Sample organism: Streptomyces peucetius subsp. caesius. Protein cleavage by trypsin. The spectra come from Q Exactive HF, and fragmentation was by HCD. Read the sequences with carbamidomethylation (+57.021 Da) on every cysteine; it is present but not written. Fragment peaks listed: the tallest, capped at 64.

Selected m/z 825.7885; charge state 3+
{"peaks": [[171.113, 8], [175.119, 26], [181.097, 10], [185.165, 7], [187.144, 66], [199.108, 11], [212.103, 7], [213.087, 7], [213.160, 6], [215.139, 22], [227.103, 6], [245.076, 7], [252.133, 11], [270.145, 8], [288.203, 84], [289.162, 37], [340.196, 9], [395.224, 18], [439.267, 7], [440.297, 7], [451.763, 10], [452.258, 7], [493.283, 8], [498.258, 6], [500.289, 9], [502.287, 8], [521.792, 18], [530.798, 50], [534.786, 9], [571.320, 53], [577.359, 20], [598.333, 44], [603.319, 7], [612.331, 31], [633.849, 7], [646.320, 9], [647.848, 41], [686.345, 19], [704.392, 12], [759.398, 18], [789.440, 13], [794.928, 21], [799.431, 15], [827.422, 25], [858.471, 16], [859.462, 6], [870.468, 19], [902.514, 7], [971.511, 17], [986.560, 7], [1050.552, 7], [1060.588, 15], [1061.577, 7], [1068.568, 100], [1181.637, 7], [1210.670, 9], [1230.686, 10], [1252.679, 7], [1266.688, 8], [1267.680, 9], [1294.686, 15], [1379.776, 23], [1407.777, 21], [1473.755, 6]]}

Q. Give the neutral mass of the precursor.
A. The calculation (m/z − 1.00728) × 3 returns 2474.344 Da.

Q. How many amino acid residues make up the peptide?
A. 23 amino acid residues.

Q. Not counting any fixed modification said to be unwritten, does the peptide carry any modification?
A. Modifications to report: none.

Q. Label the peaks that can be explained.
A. 175.12 y1, 288.20 y2, 500.29 y4, 571.32 y5, 686.35 y6, 799.43 y7, 870.47 y8, 971.51 y9, 1068.57 y10, 534.79 y10^2, 1181.64 y11, 1252.68 y12, 171.11 b2, 440.30 b4, 577.36 b5, 789.44 b7, 395.22 b7^2, 902.51 b8, 451.76 b8^2, 502.29 b9^2, 1060.59 b10, 530.80 b10^2, 612.33 b11^2, 1294.69 b12, 647.85 b12^2, 1407.78 b13, 704.39 b13^2, 1050.55 y10-H2O, 493.28 b9-H2O^2, 521.79 b10-H2O^2, 603.32 b11-H2O^2, 794.93 b15-NH3^2, 1266.69 a12, 1379.78 a13, 181.10 int PT-H2O, 187.14 int LT-CO, 199.11 int PT, 213.09 int PD, 215.14 int LT, 252.13 int PTA-H2O, 270.15 int PTA, 498.26 int PTALD

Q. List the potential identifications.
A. GLIRHPDLTGYALPTALDAPDIR
Confidence in the match: 99%
Also possible: -

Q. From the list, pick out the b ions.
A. b2, b4, b5, b7, b8, b9, b10, b11, b12 and b13.